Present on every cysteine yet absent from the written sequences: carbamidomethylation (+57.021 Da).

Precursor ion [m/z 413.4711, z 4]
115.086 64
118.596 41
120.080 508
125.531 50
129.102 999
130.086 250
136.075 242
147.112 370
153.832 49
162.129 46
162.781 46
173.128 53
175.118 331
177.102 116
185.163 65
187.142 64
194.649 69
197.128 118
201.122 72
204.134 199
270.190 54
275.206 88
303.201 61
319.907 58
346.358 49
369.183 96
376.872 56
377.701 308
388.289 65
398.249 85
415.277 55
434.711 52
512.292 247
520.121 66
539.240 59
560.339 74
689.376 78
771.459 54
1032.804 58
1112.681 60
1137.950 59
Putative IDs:
1. RIQNM[+15.9949]GFVEGDIKK [99%]
Chemical formula: C71H119N21O22S
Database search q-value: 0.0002
From protein: Photosynthesis system II assembly factor Ycf48/Hcf136-like domain-containing protein (PTTT1_LOCUS40653, A0A8J9SFF9)
Residues: 286-299
Taxon: Phaeodactylum tricornutum
Fragment assignments: 120.080 -> F immonium | 129.102 -> y1-H2O | 130.086 -> y1-NH3 | 147.112 -> y1 | 194.649 -> y3++ | 270.190 -> b2 | 275.206 -> y2 | 388.289 -> y3 | 398.249 -> b3 | 512.292 -> b4 | 560.339 -> y5 | 689.376 -> y6

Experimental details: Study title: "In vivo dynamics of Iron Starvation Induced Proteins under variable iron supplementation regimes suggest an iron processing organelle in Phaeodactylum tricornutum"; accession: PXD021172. Sample organism: Phaeodactylum tricornutum. Recorded for this sample: material: cells. Proteolysis was carried out with trypsin. Instrument: Q Exactive Plus.